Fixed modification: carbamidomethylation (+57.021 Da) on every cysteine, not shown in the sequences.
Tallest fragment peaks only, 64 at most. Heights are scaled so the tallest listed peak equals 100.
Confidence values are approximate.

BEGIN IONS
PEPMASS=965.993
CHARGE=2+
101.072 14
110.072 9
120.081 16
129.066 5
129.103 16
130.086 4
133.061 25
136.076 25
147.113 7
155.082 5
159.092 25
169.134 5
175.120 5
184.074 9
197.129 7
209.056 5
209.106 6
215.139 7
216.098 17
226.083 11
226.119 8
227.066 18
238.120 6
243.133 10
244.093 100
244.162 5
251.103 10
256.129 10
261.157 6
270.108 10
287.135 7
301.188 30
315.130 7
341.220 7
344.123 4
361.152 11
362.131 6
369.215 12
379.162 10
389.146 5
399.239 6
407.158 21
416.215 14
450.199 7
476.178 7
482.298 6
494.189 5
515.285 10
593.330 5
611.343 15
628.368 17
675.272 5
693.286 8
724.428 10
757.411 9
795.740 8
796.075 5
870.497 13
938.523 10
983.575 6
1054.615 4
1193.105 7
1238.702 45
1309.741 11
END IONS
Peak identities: Q immonium at 101.072; y1-H2O+ at 129.103; y1-NH3+ at 130.086; Y immonium at 136.076; y1+ at 147.113; int. GP at 155.082; int. LE-CO at 215.139; a2+ at 216.098; b2-H2O+ at 226.083; b2-NH3+ at 227.066; int. APS-H2O at 238.120; int. LE at 243.133; b2+ at 244.093; int. YS at 251.103; int. APS at 256.129; int. DGP at 270.108; int. SQA at 287.135; y3+ at 301.188; int. PSAI at 369.215; a3+ at 379.162; b3-H2O+ at 389.146; b3+ at 407.158; y4+ at 416.215; int. YSQA at 450.199; b4-H2O+ at 476.178; int. PSAIL at 482.298; b4+ at 494.189; y5+ at 515.285; y6-NH3+ at 611.343; y6+ at 628.368; b6-H2O+ at 675.272; b6+ at 693.286; y7+ at 757.411; y8+ at 870.497; y9+ at 983.575; y10+ at 1054.615; y12+ at 1238.702; y13+ at 1309.741
First choice: DQYSQAPSAILELVDGPK, 99%
Formula: C85H135N21O30
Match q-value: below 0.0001
Source protein: Large ribosomal subunit protein bL17m (mrpl8, Q1K8C8)
Residues: 106-123
Species: Neurospora crassa
Order not shown by the fragments: D1-Q2, P7-S8, G16-P17

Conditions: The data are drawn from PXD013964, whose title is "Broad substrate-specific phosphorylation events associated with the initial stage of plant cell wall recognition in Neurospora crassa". Taxonomy: Neurospora crassa. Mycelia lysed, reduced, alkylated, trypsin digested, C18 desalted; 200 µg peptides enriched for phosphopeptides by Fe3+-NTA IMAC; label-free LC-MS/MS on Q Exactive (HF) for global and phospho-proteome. The sample: strain: FGSC 2489; genotype: wild type; medium: Vogel's salts, pre-grown on 2% sucrose; treatment: D-galacturonic acid + L-rhamnose; dose: 1 mM each; time: 2 minute. The digest was prepared with trypsin.